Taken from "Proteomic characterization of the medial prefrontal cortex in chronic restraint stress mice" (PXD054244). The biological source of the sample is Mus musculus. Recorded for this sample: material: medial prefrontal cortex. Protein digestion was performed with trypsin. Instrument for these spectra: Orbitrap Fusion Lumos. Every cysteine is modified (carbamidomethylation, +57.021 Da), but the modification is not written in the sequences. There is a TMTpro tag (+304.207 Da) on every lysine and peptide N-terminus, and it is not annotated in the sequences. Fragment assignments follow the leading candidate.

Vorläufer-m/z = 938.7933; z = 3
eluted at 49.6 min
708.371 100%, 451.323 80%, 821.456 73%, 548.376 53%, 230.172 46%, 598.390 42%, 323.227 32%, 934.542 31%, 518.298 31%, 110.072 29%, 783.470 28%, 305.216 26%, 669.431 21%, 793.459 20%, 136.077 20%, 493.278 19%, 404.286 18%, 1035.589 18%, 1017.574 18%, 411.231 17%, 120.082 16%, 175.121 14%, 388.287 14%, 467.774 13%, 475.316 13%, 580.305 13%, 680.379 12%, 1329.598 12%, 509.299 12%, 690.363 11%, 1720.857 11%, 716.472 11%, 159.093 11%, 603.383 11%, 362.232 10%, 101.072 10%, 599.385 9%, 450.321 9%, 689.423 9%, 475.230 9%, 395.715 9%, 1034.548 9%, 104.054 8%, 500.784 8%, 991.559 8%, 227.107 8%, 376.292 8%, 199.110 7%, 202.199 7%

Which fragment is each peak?
451.323 y1+ | 598.390 y2+ | 669.431 y3+ | 783.470 y4+ | 362.232 b1+ | 493.278 b2+ | 580.305 b3+ | 708.371 b4+ | 821.456 b5+ | 934.542 b6+ | 1035.589 b7+ | 690.363 b4-H2O+ | 1017.574 b7-H2O+ | 680.379 a4+ | 793.459 a5+ | 101.072 imm(Q) | 104.054 imm(M) | 120.082 imm(F) | 305.216 tag ion

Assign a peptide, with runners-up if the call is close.
GMSQLITMACGSCSNENAFK 0.99

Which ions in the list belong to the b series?
b1, b2, b3, b4, b5, b6 and b7.

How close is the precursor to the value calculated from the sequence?
Computed m/z 938.7895, giving +4.1 ppm error.

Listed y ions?
y1, y2, y3 and y4.

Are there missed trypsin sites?
No missed sites.